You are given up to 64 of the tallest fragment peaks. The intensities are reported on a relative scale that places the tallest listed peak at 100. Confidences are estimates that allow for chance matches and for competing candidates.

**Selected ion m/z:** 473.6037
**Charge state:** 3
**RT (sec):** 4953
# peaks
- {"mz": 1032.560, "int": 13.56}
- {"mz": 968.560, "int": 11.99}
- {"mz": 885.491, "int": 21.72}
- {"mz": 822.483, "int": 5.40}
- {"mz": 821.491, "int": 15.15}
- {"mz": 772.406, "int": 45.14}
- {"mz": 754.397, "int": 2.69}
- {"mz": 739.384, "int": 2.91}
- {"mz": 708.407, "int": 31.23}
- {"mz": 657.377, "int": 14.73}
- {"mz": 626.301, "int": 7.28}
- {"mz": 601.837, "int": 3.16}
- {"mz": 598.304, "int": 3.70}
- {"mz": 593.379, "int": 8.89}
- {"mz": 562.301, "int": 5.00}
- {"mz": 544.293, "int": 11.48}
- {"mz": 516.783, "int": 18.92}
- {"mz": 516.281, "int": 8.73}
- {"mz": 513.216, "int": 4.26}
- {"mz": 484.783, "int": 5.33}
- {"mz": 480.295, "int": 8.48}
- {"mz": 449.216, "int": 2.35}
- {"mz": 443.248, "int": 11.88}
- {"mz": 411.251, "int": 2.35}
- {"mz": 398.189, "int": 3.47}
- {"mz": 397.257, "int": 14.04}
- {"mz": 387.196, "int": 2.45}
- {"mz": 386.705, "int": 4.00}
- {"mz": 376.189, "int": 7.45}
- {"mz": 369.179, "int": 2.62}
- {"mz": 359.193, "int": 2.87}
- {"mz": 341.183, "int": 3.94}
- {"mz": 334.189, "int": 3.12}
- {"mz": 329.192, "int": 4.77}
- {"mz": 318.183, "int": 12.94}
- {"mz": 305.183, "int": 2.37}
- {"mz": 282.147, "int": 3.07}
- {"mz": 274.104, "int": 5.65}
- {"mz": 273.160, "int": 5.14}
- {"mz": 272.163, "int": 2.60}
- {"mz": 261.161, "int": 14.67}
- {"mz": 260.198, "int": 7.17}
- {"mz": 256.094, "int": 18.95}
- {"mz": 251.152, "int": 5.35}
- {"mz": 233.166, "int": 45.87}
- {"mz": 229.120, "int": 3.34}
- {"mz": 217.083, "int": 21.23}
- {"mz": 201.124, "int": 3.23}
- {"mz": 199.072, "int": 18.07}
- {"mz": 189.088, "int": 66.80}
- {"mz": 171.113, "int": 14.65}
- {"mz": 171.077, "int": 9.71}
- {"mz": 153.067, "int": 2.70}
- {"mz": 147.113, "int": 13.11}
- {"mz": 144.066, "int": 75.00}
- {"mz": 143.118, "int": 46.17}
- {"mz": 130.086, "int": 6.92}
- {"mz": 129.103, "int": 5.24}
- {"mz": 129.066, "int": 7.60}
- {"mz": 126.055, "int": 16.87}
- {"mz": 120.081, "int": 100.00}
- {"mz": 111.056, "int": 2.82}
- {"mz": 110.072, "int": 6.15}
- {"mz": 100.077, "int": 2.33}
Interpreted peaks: [(120.08, "imm(F)"), (129.10, "y1-H2O"), (130.09, "y1-NH3"), (147.11, "y1"), (305.18, "y3"), (443.25, "b4"), (516.28, "y5"), (544.29, "b5"), (657.38, "b6"), (885.49, "b8-H2O")]
Top hit: LTLDTIFVPNTGK
Chance of being right: 99%
Modified residues: none | Matched intensity: 23% | Bonds covered: 6 of 12 | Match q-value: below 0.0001 | From protein: Non-selective voltage-gated ion channel VDAC3 (VDAC3, Q9Y277) | Position in protein: 97-109 | Taxon: Homo sapiens | Neutral mass: 1417.789 Da
Apparently also in the isolation window: DTGIFLDLM[+15.9949]HLK, charge 3, m/z 473.58; its peaks: b2 217.08, y2 260.20, b3 274.10, y3 397.26, y6 772.41, y8 1032.56

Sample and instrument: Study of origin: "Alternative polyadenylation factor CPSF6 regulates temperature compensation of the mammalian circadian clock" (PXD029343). Derived from Homo sapiens. The study asks how knockdown of the polyadenylation factor CPSF6 alters temperature compensation of the circadian clock in human U-2 OS cells. Control (non-silencing shRNA) and CPSF6 knockdown cells were grown at 32, 37 and 39 °C in four replicates each. Proteomes were compared alongside 3′-end RNA-seq. Sample details: strain: U-2 OS; material: cells. Protease: trypsin. Instrument: Q Exactive HF, HCD.